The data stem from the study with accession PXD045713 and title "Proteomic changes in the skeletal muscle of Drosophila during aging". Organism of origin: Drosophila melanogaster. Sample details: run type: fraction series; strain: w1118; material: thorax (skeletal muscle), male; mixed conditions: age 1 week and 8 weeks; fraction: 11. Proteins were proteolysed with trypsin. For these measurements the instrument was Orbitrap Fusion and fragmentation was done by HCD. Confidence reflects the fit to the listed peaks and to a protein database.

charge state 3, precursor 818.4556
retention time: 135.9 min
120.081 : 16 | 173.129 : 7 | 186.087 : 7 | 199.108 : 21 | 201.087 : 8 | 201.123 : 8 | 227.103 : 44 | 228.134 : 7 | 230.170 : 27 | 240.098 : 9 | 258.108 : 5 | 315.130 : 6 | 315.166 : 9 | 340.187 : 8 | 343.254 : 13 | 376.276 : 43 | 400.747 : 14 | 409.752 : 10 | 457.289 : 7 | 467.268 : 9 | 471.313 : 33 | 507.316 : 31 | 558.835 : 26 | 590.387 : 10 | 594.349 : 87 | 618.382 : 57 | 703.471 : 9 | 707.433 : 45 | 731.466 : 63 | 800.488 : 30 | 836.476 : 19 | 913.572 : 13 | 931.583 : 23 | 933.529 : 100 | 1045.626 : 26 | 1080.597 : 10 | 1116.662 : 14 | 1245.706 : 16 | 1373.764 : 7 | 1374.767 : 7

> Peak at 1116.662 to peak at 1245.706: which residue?
Here the gap is 129.044, a match for glutamate (E) with its residue mass of 129.043.

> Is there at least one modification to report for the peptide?
Yes - a TMT 6/10/11-plex tag on the N-terminus and a TMT 6/10/11-plex tag on K17.

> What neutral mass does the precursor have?
The neutral mass is 2452.345 Da, from (m/z − 1.00728) × 3.

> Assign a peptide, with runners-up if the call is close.
* [TMT6plex]-LQFISLNAEQFPEISMK[TMT6plex] (very strong, 99%)

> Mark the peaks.
933.529 -> y6, 594.349 -> y3, 731.466 -> b4, 618.382 -> b3, 707.433 -> y4, 227.103 -> PE internal, 376.276 -> y1, 471.313 -> b2, 507.316 -> y2, 800.488 -> b5-H2O, 230.170 -> intact tag, 1045.626 -> b7, 931.583 -> b6, 199.108 -> PE-CO internal, 836.476 -> y5, 1245.706 -> b9, 120.081 -> imm F, 1116.662 -> b8, 913.572 -> b6-H2O, 343.254 -> b1, 1080.597 -> y7, 590.387 -> a3, 703.471 -> a4, 240.098 -> EQ-H2O internal, 315.166 -> SLN internal, 467.268 -> y6++, 201.123 -> IS internal, 340.187 -> PEI internal, 201.087 -> AE internal, 1374.767 -> b10 isotope, 186.087 -> NA internal, 228.134 -> LN internal, 1373.764 -> b10, 173.129 -> IS-CO internal, 315.130 -> NAE internal, 258.108 -> EQ internal

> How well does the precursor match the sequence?
Computed m/z 818.4553, giving +0.3 ppm error.